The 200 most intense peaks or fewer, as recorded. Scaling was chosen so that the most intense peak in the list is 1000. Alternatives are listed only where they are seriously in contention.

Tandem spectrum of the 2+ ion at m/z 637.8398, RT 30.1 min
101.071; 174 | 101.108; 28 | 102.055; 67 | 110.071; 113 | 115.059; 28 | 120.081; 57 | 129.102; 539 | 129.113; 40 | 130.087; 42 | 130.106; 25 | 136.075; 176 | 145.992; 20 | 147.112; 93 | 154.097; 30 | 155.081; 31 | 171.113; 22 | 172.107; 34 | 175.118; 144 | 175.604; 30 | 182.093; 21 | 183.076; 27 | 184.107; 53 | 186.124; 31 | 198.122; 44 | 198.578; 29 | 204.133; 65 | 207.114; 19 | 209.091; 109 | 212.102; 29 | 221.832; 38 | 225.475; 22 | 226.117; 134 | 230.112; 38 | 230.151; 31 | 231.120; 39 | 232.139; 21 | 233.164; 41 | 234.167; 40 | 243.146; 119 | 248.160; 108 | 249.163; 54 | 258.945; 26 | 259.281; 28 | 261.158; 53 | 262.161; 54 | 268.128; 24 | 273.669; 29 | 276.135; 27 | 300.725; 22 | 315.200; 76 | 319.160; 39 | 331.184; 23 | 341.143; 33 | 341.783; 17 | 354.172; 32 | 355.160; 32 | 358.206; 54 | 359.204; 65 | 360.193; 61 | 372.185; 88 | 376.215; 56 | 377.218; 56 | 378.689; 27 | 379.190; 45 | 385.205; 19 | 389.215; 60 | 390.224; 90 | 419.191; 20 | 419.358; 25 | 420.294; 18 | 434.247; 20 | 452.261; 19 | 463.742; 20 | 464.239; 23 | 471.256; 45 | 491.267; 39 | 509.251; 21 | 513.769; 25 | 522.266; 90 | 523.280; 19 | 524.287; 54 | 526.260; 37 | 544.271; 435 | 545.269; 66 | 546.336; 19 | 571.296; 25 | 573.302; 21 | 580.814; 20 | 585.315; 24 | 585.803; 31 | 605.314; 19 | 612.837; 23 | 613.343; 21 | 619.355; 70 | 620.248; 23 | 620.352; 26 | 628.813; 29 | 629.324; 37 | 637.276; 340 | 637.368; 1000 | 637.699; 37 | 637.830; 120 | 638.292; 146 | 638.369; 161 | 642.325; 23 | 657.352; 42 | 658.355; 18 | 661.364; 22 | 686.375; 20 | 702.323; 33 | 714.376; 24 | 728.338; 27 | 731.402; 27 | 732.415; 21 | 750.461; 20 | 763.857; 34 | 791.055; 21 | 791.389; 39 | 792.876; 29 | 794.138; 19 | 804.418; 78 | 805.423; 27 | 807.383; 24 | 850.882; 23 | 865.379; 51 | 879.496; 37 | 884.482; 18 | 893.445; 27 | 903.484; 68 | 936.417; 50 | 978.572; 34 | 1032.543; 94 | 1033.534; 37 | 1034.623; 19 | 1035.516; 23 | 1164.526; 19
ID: NKEVFIPQDGK - 99%
Mods: none
Elemental formula: C57H91N15O18
Calculated monoisotopic mass: 1273.6667 Da
Bonds covered: 9 of 10
Taxon: Homo sapiens
Residues the ladder does not order: P7-Q8
Peak annotations: y1-18 = 129.102, y5 = 544.271, immonium Q = 101.071, b2-17 = 226.117, b2 = 243.146, y9 = 1032.543, y1 = 147.112, b3 = 372.185, y7 = 804.418, y8 = 903.484, immonium E = 102.055, y2 = 204.133, immonium F = 120.081, b4 = 471.256, y6 = 657.352, y1-17 = 130.087, y3 = 319.160, precursor-17(2+) = 629.324, y5-18 = 526.260, int. PQD = 341.143, b3-17 = 355.160, b3-18 = 354.172, y2-18 = 186.124, immonium K = 101.108, b6 = 731.402, y7+i = 805.423, y1-18+i = 130.106, b6-17 = 714.376, y10(2+) = 580.814, y6+i = 658.355
Likely also present: KLENCNYAVELGKHPAK, 3+, precursor 638.67. Ions: y3 = 315.200, y4 = 452.261, b6 = 702.323, y7 = 750.461, b7 = 865.379, y8 = 879.496, b8 = 936.417, y9 = 978.572, b10 = 1164.526

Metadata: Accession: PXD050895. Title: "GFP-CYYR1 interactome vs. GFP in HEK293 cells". The analysed material came from Homo sapiens. The study asks which proteins interact with the previously uncharacterised protein CYYR1. HEK293 cells were transfected with GFP-CYYR1 or GFP alone, and lysates were purified on GFP-Trap resin and compared by label-free quantitative proteomics, with five biological replicates per condition. Conditions of this sample: strain: HEK293; material: cell lysate; extract: GFP-Trap affinity pull-down. Digestion: trypsin. Data were collected with HCD fragmentation on Q Exactive HF-X.